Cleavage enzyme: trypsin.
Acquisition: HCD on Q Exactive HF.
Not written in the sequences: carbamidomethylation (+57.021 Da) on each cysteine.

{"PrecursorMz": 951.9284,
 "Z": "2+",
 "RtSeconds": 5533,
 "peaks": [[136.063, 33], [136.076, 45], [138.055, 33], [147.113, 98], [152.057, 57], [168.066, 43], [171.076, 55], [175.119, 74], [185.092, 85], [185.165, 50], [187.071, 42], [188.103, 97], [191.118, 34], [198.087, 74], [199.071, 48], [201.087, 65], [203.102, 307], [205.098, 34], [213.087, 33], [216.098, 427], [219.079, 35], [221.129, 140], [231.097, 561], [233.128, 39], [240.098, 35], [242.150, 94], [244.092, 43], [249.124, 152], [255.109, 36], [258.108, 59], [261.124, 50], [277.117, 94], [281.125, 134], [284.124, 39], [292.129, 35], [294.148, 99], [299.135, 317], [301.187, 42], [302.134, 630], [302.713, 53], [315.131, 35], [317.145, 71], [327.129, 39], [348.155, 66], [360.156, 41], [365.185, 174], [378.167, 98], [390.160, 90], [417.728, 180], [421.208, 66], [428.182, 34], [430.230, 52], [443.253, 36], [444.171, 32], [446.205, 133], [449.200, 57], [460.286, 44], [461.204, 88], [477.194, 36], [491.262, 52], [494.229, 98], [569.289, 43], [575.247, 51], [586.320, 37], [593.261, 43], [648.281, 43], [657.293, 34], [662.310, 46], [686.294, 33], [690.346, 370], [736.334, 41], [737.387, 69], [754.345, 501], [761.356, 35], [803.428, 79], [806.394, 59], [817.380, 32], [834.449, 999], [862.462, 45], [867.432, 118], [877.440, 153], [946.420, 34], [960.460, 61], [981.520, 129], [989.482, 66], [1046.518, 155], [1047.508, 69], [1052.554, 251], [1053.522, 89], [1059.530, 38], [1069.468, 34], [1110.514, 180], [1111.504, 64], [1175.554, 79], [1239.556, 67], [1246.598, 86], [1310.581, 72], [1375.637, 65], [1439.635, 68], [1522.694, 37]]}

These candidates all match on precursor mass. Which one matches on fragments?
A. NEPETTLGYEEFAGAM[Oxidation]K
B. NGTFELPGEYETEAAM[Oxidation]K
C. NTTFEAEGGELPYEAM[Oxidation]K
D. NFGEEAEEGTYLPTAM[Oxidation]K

Result: C, NTTFEAEGGELPYEAM[Oxidation]K.

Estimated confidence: very strong
Assigned peaks: y1 +K at 147.11, y2 +M[Oxidation] at 294.15, y3 +A at 365.19, y4 +E at 494.23, y5 +Y at 657.29, y6 +P at 754.35, y7 +L at 867.43, y10 +GGE at 1110.51, y11 +E at 1239.56, y13 +EA at 1439.64, b2 +NT at 216.10, b3 +T at 317.15, b5 +FE at 593.26, y3-CH4SO at 301.19, y3-NH3 at 348.16, y4-CH4SO at 430.23, y6-CH4SO at 690.35, y6-H2O at 736.33, y7-CH4SO at 803.43, y10-CH4SO at 1046.52, y11-CH4SO at 1175.55, y12-CH4SO at 1246.60, y13-CH4SO at 1375.64, b2-H2O at 198.09, b2-NH3 at 199.07, b3-H2O at 299.14, b4-H2O at 446.21, b5-H2O at 575.25, a2 at 188.10, internal AEG-H2O at 240.10, internal EGG at 244.09, internal AEG at 258.11, internal AEGG at 315.13, internal TFE-H2O at 360.16, internal TFE at 378.17, internal TFEA at 449.20, internal PYEA at 461.20, Imm-Y at 136.08